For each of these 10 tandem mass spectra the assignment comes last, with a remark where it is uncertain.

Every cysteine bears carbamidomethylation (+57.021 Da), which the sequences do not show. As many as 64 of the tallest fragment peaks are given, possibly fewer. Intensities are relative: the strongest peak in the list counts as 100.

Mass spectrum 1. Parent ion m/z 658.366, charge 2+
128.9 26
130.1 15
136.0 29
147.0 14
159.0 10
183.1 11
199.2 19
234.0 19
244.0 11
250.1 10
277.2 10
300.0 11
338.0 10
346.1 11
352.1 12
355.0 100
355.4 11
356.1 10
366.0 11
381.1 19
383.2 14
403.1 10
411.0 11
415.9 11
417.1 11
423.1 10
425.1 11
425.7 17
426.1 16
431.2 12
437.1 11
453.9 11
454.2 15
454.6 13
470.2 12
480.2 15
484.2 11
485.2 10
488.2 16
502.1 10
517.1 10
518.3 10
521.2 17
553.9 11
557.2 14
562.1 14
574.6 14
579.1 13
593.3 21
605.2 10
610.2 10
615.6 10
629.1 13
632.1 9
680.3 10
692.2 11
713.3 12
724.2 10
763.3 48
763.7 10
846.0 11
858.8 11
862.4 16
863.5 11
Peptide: (-17.03)-QDQVVGIIVFSK (near certain, 99%)
Molecular formula: C61H98N14O18 | Calculated monoisotopic mass: 1314.7184 Da | Share of listed intensity explained: 33% | Backbone bonds with an ion: 9 of 11 | Protein match: Asp/Glu racemase (Tery_3123, Q10ZR9)
Explained peaks: b3 (355.0), y7 (763.3), y5 (593.3), y2 (234.0), y3 (381.1), y8 (862.4), a4 (426.1), b4 (454.2), y4 (480.2), y1 (147.0), b4-NH3 (437.1), b6 (610.2), b3-NH3 (338.0)

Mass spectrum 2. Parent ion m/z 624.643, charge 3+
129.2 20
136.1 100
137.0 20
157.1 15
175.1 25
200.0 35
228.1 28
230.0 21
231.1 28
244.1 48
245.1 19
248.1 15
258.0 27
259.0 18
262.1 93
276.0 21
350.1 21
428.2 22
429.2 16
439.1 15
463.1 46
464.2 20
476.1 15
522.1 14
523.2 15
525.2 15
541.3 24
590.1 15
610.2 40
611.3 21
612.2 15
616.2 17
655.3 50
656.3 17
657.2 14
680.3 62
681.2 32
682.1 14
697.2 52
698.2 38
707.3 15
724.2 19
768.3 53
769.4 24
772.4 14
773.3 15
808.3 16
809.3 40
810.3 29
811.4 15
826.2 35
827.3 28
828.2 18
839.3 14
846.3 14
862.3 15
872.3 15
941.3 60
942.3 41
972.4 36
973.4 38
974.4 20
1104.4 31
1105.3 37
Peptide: LADKLNIYDESFNSSR (near certain, 99%)
Molecular formula: C81H126N22O29 | Calculated monoisotopic mass: 1870.9061 Da | Share of listed intensity explained: 49% | Backbone bonds with an ion: 12 of 15 | Protein match: Glycosyl transferase, family 8 (Tery_2519, Q111U9)
Explained peaks: immonium Y (136.1), y2 (262.1), y8 (941.3), b7 (768.3), y6 (697.2), b6 (655.3), y2-H2O (244.1), y4 (463.1), y8 isotope (942.3), y7-NH3 (809.3), y5 (610.2), y7 (826.2), y9 (1104.4), y1 (175.1), b5 (541.3), b7 isotope (769.4), b4 (428.2), y5 isotope (611.3), b6 isotope (656.3), y7-H2O (808.3), a2 or y1-H2O (157.1), b5-H2O (523.2), y13 3+ (525.2)

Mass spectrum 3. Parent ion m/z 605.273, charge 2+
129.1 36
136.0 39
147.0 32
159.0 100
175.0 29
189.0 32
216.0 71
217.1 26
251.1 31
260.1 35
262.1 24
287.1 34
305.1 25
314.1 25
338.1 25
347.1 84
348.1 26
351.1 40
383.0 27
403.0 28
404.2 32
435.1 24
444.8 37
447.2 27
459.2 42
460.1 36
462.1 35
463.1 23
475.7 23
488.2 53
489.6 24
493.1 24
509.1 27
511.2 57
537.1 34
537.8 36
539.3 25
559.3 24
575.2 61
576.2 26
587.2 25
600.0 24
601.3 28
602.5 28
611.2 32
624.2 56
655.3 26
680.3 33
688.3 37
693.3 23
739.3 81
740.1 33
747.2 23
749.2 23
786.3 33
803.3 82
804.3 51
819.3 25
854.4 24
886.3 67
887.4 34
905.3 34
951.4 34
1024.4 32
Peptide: AGMFDISHM(+15.99)GK (very likely, 90%)
Molecular formula: C51H80N14O16S2 | Calculated monoisotopic mass: 1208.5318 Da | Share of listed intensity explained: 20% | Backbone bonds with an ion: 8 of 10 | Protein match: Aminomethyltransferase (gcvT, Q113P0)
Explained peaks: y7 (803.3), y5 (575.2), y4 (488.2), y7 isotope (804.3), y3 (351.1), y6 (688.3), b2 (129.1), b3 (260.1), y1 (147.0), y5 isotope (576.2), y8 2+ (475.7)

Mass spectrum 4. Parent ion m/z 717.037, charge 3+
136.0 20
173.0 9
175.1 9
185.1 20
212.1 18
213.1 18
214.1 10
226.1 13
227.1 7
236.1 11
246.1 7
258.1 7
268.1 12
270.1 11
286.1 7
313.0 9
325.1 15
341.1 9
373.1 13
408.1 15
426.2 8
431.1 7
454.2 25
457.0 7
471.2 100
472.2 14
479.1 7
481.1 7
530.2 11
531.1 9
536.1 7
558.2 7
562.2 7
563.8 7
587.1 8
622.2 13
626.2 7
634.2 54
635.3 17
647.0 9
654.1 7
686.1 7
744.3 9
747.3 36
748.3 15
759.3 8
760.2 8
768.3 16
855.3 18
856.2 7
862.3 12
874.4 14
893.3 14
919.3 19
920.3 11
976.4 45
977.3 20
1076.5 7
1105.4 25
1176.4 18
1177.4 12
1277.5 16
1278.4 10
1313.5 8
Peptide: VLATYPNITAEGGDLYPQAR (near certain, 99%)
Molecular formula: C96H149N25O31 | Calculated monoisotopic mass: 2148.0851 Da | Share of listed intensity explained: 63% | Backbone bonds with an ion: 13 of 19 | Protein match: Phycobilisome protein (Tery_3240, Q10ZG9)
Explained peaks: y4 (471.2), y5 (634.2), y9 (976.4), y6 (747.3), y4-NH3 (454.2), y10 (1105.4), y9 isotope (977.3), a2 (185.1), immonium Y (136.0), y8 (919.3), b2 (213.1), y11 (1176.4), b8-NH3 (855.3), y5 isotope (635.3), y12 (1277.5), y6 isotope (748.3), y4 isotope (472.2), y11 isotope (1177.4), y7 (862.3), y8 isotope (920.3), b5-H2O (530.2), y4 2+ (236.1), y12 isotope (1278.4), y1 (175.1), b11 2+ (587.1), b7 (759.3), b8-NH3 isotope (856.2), y2 (246.1)

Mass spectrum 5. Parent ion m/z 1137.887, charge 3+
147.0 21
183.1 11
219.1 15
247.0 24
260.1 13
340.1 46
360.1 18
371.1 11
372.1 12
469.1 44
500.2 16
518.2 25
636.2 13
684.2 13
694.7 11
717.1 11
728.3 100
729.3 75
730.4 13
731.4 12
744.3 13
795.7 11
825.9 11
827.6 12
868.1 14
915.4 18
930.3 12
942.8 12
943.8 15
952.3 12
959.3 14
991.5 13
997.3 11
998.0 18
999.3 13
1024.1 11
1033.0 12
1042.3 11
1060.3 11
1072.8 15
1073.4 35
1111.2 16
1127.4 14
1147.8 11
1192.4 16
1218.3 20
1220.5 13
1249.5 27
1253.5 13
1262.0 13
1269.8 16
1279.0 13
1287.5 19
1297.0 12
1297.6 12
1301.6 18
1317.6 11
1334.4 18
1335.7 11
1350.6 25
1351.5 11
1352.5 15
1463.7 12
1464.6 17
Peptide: FVLSAGHGCM(+15.99)LQYALM(+15.99)HLTGYDSVPIEEIK (very likely, 90%)
Molecular formula: C152H235N37O46S3 | Calculated monoisotopic mass: 3410.6349 Da | Share of listed intensity explained: 35% | Backbone bonds with an ion: 9 of 29 | Protein match: Transketolase (Tery_0450, Q119B5)
Explained peaks: y6 (728.3), b19-H2O 2+ or b19-NH3 2+ (1073.4), y11 (1249.5), y12 (1350.6), b5 or y4 (518.2), b2 (247.0), y1 (147.0), b3 (360.1), y10 or b21 2+ (1192.4), b5-H2O or y4-H2O (500.2), a2 (219.1), y2 (260.1), a7 (684.2), y3-NH3 (372.1), y13 (1463.7), b12 (1317.6), y12 isotope (1351.5), y3-H2O (371.1)

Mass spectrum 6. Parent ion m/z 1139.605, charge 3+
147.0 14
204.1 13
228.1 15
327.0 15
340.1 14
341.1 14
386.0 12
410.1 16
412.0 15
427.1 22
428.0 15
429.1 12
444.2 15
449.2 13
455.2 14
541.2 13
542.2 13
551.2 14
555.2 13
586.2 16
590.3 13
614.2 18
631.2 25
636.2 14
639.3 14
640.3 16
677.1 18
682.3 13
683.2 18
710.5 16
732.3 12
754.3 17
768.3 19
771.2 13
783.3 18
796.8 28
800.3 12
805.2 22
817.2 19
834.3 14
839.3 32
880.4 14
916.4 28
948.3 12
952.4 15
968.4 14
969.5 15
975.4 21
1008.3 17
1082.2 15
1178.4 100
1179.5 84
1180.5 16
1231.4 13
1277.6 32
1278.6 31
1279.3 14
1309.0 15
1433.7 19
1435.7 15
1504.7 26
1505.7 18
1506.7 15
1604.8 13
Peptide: GTSQQTDVVALNSSLALQVAGVVPLEAHQEGIGK (very likely, 90%)
Molecular formula: C147H246N42O51 | Calculated monoisotopic mass: 3415.7947 Da | Share of listed intensity explained: 50% | Backbone bonds with an ion: 14 of 33 | Protein match: Anthranilate phosphoribosyltransferase (trpD, Q112P2)
Explained peaks: y11 (1178.4), y11 isotope (1179.5), y12 (1277.6), y8 (839.3), y12 isotope (1278.6), b9 (916.4), y15 (1504.7), y6 (631.2), y14 (1433.7), y7 (768.3), b8 (817.2), y20 3+ (677.1), y15 isotope (1505.7), y6-NH3 (614.2), b6-NH3 (586.2), b10-H2O (969.5), b3-H2O (228.1), y1 (147.0), y12 2+ or y19 3+ (639.3), b17-H2O 2+ or y25 3+ (834.3), y9 (968.4), y10 2+ (541.2), y2 (204.1), b8-NH3 (800.3)

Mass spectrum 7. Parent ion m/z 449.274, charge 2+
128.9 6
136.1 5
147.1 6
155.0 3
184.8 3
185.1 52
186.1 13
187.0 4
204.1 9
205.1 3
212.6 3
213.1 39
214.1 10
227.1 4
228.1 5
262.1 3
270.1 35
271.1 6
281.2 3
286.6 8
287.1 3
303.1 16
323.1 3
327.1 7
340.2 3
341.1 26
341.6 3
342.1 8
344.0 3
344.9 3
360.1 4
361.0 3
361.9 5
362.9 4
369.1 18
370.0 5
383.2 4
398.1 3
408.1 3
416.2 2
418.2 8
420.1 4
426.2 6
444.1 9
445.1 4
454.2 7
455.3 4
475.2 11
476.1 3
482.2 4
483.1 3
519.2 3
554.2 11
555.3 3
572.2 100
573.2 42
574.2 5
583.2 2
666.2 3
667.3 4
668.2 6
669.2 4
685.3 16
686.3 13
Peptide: IVIPGDVGK (near certain, 99%)
Molecular formula: C41H72N10O12 | Calculated monoisotopic mass: 896.5331 Da | Share of listed intensity explained: 53% | Backbone bonds with an ion: 7 of 8 | Protein match: Glycosyl transferase, family 9 (Tery_0610, Q118M0)
Explained peaks: y6 (572.2), a2 (185.1), y6 isotope (573.2), b2 (213.1), y7 (685.3), y3 (303.1), y6-H2O (554.2), y5 (475.2), y2 (204.1), y6 2+ (286.6), y4 (418.2), y1 (147.1), y7-H2O (667.3), y5 isotope (476.1)

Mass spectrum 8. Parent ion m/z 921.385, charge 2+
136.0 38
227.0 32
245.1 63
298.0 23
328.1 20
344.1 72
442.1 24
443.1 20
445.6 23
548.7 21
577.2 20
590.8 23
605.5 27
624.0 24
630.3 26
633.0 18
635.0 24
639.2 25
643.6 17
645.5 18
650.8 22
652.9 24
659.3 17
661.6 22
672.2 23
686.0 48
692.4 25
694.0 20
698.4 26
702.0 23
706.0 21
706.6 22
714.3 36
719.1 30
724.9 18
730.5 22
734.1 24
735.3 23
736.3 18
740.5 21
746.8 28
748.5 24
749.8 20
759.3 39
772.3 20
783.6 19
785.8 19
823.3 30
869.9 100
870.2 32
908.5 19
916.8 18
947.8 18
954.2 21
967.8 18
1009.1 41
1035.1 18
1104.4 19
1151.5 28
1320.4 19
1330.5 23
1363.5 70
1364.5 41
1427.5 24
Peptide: EDVAPDDNYSQM(+15.99)ANTR (very likely, 90%)
Molecular formula: C73H112N22O32S | Calculated monoisotopic mass: 1840.7534 Da | Share of listed intensity explained: 26% | Backbone bonds with an ion: 5 of 15 | Protein match: Tetratricopeptide TPR_2 (Tery_2266, Q112T0)
Explained peaks: b3 (344.1), b12-H2O (1363.5), b2 (245.1), b12-H2O isotope (1364.5), immonium Y (136.0), y12 2+ or a7 (714.3), b2-H2O (227.0), y7 (823.3), y12 (1427.5), y11 (1330.5), y13 2+ (749.8)

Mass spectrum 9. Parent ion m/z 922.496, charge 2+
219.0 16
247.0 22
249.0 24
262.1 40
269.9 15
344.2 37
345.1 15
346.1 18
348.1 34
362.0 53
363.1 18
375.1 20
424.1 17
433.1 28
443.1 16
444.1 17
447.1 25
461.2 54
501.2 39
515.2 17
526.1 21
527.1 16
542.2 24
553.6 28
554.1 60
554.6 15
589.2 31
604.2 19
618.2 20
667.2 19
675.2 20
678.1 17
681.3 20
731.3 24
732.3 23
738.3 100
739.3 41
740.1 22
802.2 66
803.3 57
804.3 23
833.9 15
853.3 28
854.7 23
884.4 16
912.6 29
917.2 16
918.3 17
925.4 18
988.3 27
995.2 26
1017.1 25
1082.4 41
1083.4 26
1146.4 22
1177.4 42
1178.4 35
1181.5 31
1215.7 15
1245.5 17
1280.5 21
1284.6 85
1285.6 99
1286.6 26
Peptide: ITM(+15.99)VVPGDNGIIEQLTK (very likely, 90%)
Molecular formula: C80H138N20O27S | Calculated monoisotopic mass: 1842.9761 Da | Share of listed intensity explained: 21% | Backbone bonds with an ion: 5 of 16 | Protein match: Acetolactate synthase small subunit (Tery_1850, Q114G8)
Explained peaks: y12 (1284.6), b4 (461.2), b3 (362.0), b3-H2O or y3-NH3 (344.2), a4 (433.1), b5-H2O (542.2), y6 (731.3), y5 (618.2), b3 isotope (363.1), b9-H2O (925.4), b4-H2O (443.1), y8-NH3 (884.4)

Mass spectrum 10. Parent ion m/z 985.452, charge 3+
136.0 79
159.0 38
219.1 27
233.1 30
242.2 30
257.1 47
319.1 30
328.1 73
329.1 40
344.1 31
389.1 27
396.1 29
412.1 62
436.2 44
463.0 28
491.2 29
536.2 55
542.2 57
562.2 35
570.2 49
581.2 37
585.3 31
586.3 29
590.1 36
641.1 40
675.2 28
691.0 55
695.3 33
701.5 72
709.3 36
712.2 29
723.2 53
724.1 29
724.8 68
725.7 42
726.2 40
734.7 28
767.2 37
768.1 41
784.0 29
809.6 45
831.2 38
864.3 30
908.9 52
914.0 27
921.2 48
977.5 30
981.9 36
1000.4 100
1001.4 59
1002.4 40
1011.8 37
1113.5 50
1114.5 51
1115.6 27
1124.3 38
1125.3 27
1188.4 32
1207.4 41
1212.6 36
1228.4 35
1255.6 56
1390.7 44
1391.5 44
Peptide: AMWM(+15.99)M(+15.99)LQQEAPDDYVIATNETHSIK (likely, 65%) / AM(+15.99)WMM(+15.99)LQQEAPDDYVIATNETHSIK (long shot, 20%)
Protein match: GDP-mannose 4,6-dehydratase (gmd, Q118X8)
Explained peaks under the best match: y9 (1000.4), immonium Y (136.0), y9 isotope (1001.4), b4 (536.2), y10 (1113.5), b15 2+ (921.2), immonium W (159.0), y11 (1212.6), y5 (585.3), y2-H2O (242.2), b7 2+ (463.0), b11 2+ (675.2), b3 (389.1)

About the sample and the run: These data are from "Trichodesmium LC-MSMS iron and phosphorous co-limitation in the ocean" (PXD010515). Origin (species): Trichodesmium erythraeum IMS101. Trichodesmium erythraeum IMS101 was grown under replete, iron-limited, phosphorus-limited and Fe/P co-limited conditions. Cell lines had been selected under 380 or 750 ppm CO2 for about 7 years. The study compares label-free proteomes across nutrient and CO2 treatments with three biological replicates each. Conditions of this sample: strain: IMS101. Digestion: trypsin. Instrument = Orbitrap Fusion. Fragments were measured at unit resolution, so match them within 0.5 m/z.